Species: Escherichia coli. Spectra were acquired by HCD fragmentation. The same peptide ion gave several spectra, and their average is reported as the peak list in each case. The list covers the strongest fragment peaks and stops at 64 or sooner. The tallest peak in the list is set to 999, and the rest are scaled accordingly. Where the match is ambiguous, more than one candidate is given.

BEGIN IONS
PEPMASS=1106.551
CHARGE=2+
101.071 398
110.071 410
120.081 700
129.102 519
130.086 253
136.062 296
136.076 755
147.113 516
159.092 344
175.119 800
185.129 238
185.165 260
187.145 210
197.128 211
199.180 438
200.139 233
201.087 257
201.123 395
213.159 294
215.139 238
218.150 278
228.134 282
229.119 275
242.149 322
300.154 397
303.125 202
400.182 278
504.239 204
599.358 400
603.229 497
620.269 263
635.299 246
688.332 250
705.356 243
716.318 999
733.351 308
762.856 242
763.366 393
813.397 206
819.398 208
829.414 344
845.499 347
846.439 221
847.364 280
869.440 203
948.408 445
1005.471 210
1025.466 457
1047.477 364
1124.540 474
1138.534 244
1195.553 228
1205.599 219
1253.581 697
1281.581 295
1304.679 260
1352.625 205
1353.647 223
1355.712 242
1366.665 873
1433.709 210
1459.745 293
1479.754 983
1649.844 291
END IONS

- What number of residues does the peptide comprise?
  20 amino acid residues.

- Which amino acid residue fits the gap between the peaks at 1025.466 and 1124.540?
  The gap is 99.074, which matches valine (V), residue mass 99.068.

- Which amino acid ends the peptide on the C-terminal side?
  Residue: lysine (K).

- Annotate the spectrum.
  147.11,y1
218.15,y2
1025.47,y9
1124.54,y10
1253.58,y11
1366.67,y12
1479.75,y13
1649.84,y15
229.12,b2
400.18,b4
620.27,b6
733.35,b7
846.44,b8
129.10,y1-H2O
130.09,y1-NH3
200.14,y2-H2O
716.32,b7-NH3
829.41,b8-NH3
201.12,a2
705.36,a7
101.07,immonium Q
120.08,immonium F
136.08,immonium Y

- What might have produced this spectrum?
  IDGNYGIILEVNCQTDFVAK [near certain, 99%]